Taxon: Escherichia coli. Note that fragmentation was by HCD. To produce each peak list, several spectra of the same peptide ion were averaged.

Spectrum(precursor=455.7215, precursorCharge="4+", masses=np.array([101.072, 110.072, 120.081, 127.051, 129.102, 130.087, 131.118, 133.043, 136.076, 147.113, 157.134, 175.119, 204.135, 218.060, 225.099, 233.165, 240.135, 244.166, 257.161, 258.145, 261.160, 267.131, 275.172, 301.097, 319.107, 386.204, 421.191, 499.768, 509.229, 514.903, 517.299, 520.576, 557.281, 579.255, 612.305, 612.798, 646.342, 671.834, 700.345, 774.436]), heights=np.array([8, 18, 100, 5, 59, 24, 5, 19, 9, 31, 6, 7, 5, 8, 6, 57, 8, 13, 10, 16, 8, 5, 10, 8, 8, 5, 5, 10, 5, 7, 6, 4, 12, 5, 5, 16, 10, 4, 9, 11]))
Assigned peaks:
y1+	147.113
y2+	275.172
y4+	517.299
y5+	646.342
y6+	774.436
y8++	499.768
y9++	557.281
y11++	671.834
y12++	700.345
y13+++	520.576
b2+	261.160
b3+	421.191
b5+	579.255
y1-H2O+	129.102
y1-NH3+	130.087
y2-H2O+	257.161
y2-NH3+	258.145
y3-H2O+	386.204
y10-H2O++	612.305
y10-NH3++	612.798
a2+	233.165
int C(+57.02)G	218.060
int SH	225.099
int C(+57.02)GT-H2O	301.097
int C(+57.02)GT	319.107
imm Q	101.072
imm H	110.072
imm F	120.081
imm C(cam)	133.043
Peptide candidates:
- FIC(+57.02)GTQDSHKELEQK (0.99)
Modifications: carbamidomethylation on C3
Share of listed intensity explained: 87%
Bond coverage: 11 of 14
Stretches of unproven order: F1-I2, S8-H9, L12-E13